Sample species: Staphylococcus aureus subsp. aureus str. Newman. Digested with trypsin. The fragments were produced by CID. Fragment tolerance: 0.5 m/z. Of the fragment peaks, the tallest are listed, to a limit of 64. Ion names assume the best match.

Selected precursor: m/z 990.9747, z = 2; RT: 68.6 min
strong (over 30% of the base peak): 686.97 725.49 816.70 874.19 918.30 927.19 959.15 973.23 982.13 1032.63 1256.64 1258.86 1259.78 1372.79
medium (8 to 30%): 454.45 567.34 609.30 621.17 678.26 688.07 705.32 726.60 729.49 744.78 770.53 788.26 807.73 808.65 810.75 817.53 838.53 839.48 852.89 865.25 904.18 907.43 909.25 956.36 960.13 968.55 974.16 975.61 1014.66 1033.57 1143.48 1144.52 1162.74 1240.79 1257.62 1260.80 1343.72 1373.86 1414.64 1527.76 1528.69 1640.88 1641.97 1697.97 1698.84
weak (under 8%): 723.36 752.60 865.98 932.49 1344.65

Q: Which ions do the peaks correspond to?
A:
454.45 y4
567.34 y5
609.30 b6
686.97 y13^2
705.32 b7-H2O
723.36 b7
725.49 y7
726.60 y7 iso1
788.26 y15^2
816.70 y16^2
838.53 y8
839.48 y8 iso1
874.19 y17^2
918.30 b18^2
932.49 b9-NH3
975.61 y9
982.13 precursor-H2O^2
1014.66 y10-H2O
1032.63 y10
1033.57 y10 iso1
1143.48 b11
1144.52 b11 iso1
1240.79 y12-H2O
1256.64 b12
1257.62 b12 iso1
1258.86 y12
1259.78 y12 iso1
1343.72 b13
1344.65 b13 iso1
1372.79 y13
1373.86 y13 iso1
1414.64 b14
1527.76 b15
1528.69 b15 iso1
1640.88 b16
1641.97 b16 iso1
1697.97 b17
1698.84 b17 iso1

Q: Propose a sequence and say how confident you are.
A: YADGSDNPEGHISAILGHK
Probability: 0.99

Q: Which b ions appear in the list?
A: b6, b7, b11, b12, b13, b14, b15, b16, b17 and b18.

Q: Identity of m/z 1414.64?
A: The peak at m/z 1414.64 is the ion b14, which here means the first 14 residues (YADGSDNPEGHISA), charge 1+.

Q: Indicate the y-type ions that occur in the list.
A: y4, y5, y7, y8, y9, y10, y12, y13, y15, y16 and y17.